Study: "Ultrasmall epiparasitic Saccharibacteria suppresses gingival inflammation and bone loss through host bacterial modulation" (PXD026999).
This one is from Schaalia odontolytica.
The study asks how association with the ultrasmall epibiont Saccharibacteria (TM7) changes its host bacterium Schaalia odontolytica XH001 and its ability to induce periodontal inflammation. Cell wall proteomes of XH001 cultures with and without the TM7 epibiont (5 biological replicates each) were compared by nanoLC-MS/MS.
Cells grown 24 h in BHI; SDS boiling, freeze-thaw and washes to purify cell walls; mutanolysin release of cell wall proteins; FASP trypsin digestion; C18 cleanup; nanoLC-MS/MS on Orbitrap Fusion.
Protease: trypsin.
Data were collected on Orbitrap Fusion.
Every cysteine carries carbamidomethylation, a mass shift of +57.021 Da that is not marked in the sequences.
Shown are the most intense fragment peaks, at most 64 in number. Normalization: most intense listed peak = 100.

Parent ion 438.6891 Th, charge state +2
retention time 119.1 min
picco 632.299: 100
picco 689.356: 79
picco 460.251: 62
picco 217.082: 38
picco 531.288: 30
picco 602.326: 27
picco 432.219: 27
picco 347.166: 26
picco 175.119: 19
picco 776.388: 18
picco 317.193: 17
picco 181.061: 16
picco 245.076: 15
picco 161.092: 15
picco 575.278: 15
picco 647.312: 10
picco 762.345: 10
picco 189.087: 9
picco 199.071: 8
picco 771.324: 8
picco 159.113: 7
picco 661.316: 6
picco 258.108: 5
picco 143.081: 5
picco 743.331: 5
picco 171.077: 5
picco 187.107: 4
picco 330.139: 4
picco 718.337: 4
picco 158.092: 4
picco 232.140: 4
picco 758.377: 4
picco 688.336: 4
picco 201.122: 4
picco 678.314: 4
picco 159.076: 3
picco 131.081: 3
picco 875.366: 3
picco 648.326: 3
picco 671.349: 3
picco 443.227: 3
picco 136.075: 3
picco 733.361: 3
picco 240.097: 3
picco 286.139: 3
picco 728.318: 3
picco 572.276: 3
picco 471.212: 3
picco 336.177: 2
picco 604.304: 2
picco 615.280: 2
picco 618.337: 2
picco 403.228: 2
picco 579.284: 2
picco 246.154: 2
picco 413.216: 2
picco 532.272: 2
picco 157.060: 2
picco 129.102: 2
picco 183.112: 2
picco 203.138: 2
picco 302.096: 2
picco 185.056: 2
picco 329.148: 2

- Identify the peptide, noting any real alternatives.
  DEGDLGDR, 0.99

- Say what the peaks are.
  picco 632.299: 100 y6
picco 689.356: 79 ?
picco 460.251: 62 y4
picco 217.082: 38 a2
picco 531.288: 30 ?
picco 602.326: 27 ?
picco 432.219: 27 ?
picco 347.166: 26 y3
picco 175.119: 19 y1
picco 776.388: 18 ?
picco 317.193: 17 ?
picco 181.061: 16 ?
picco 245.076: 15 b2
picco 161.092: 15 ?
picco 575.278: 15 y5
picco 647.312: 10 ?
picco 762.345: 10 ?
picco 189.087: 9 ?
picco 199.071: 8 ?
picco 771.324: 8 ?
picco 159.113: 7 ?
picco 661.316: 6 ?
picco 258.108: 5 ?
picco 143.081: 5 ?
picco 743.331: 5 y7-H2O
picco 171.077: 5 ?
picco 187.107: 4 ?
picco 330.139: 4 y3-NH3
picco 718.337: 4 ?
picco 158.092: 4 y1-NH3
picco 232.140: 4 ?
picco 758.377: 4 ?
picco 688.336: 4 ?
picco 201.122: 4 ?
picco 678.314: 4 ?
picco 159.076: 3 ?
picco 131.081: 3 ?
picco 875.366: 3 ?
picco 648.326: 3 ?
picco 671.349: 3 ?
picco 443.227: 3 y4-NH3
picco 136.075: 3 ?
picco 733.361: 3 ?
picco 240.097: 3 ?
picco 286.139: 3 int. GDL
picco 728.318: 3 ?
picco 572.276: 3 ?
picco 471.212: 3 ?
picco 336.177: 2 ?
picco 604.304: 2 ?
picco 615.280: 2 ?
picco 618.337: 2 ?
picco 403.228: 2 ?
picco 579.284: 2 ?
picco 246.154: 2 ?
picco 413.216: 2 ?
picco 532.272: 2 ?
picco 157.060: 2 ?
picco 129.102: 2 ?
picco 183.112: 2 ?
picco 203.138: 2 ?
picco 302.096: 2 b3
picco 185.056: 2 ?
picco 329.148: 2 ?

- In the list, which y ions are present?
  y1, y3, y4, y5 and y6.

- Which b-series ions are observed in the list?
  b2 and b3.

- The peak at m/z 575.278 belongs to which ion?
  It is y5 at m/z 575.278: the last 5 residues (DLGDR), charge 1+.

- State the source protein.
  CRP-like cAMP-activated global transcriptional regulator (APY09_02145, A0A0V8RYL8), residues 42 to 49; the same sequence is also encoded elsewhere (other genes: 2).